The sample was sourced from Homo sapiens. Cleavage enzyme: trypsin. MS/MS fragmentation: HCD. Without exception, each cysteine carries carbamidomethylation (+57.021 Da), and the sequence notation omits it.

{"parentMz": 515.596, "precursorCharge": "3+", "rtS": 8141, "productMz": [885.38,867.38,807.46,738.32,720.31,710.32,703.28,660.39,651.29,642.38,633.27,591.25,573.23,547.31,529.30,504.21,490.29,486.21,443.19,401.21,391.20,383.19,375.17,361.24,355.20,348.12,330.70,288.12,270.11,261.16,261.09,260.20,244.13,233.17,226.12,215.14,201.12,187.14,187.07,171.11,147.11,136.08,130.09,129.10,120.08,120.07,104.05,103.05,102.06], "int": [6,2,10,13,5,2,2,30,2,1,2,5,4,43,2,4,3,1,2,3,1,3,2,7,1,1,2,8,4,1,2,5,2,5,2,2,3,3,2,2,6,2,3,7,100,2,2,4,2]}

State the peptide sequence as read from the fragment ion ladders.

Precursor m/z 515.596, charge 3+, neutral mass 1543.766 Da.

With water plus a proton (19.018) as the starting point, the y ladder from the C-terminus reads:
y1 147.11: +128.09 = K
y2 260.20: +113.09 = L/I
y3 361.24: +101.04 = T
y4 490.29: +129.05 = E
y5 547.31: +57.02 = G
y6 660.39: +113.08 = L/I
y7 807.46: +147.07 = F
MH+ exceeds the last y ion by 737.31, corresponding to an unread stretch

b ions in order from the N-terminus, measured from a proton (1.007):
b2 244.13: +243.12 = tentatively D + K, or R + S, order unknown
b3 375.17: +131.04 = M
b4 504.21: +129.04 = E
b5 591.25: +87.04 = S
b6 738.32: +147.07 = F
b7 885.38: +147.06 = F

These steps get as far as [243.12]MESFFLGETLK, leaving the gaps open. I and L are not distinguished.

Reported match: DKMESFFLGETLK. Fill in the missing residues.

DK accounts for the 243.12 gap (calc. 243.122).
Calculated mass 1543.759 Da; observed 1543.766 Da.

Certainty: 0.99
Labelled peaks: 147.11 y1; 260.20 y2; 361.24 y3; 490.29 y4; 547.31 y5; 660.39 y6; 330.70 y6²⁺; 807.46 y7; 244.13 b2; 375.17 b3; 504.21 b4; 591.25 b5; 738.32 b6; 885.38 b7; 443.19 b7²⁺; 129.10 y1-H2O; 130.09 y1-NH3; 529.30 y5-H2O; 642.38 y6-H2O; 226.12 b2-H2O; 486.21 b4-H2O; 573.23 b5-H2O; 720.31 b6-H2O; 867.38 b7-H2O; 171.11 internal LG; 187.07 internal GE; 187.14 internal TL-CO; 215.14 internal TL; 233.17 internal FL-CO; 261.09 internal ME; 261.16 internal FL; 270.11 internal GET-H2O; 288.12 internal GET; 348.12 internal MES; 401.21 internal LGET; 102.06 E immonium; 104.05 M immonium; 120.08 F immonium